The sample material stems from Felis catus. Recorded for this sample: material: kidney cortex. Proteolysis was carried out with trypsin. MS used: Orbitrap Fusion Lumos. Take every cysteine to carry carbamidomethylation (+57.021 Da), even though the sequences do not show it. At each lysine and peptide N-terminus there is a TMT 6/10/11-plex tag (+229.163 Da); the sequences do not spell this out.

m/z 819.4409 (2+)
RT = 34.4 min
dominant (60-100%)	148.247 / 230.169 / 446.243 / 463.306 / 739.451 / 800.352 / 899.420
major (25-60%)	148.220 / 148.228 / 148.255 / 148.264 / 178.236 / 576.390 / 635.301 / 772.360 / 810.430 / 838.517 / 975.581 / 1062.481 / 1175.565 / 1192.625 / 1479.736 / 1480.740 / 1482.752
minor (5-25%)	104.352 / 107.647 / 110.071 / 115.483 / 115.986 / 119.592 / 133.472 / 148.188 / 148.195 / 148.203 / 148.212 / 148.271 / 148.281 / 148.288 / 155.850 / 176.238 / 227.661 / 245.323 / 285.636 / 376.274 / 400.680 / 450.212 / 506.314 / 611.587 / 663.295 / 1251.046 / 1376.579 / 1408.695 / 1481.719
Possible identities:
  TDGCHVYLSK	0.99
Molecular formula: C66[13C]8H118N16[15N]2O21S
Mass error: +1.4 ppm
Bond coverage: 7 of 9
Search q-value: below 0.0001
Labelled peaks: {"110.07": "imm(H)", "230.17": "tag ion", "376.27": "y1", "400.68": "b5(2+)", "446.24": "b2", "450.21": "b6(2+)", "463.31": "y2", "576.39": "y3", "635.30": "a4", "663.30": "b4", "739.45": "y4", "772.36": "a5", "800.35": "b5", "810.43": "p-H2O(2+)", "838.52": "y5", "899.42": "b6", "975.58": "y6", "1062.48": "b7", "1175.57": "b8", "1192.63": "y8"}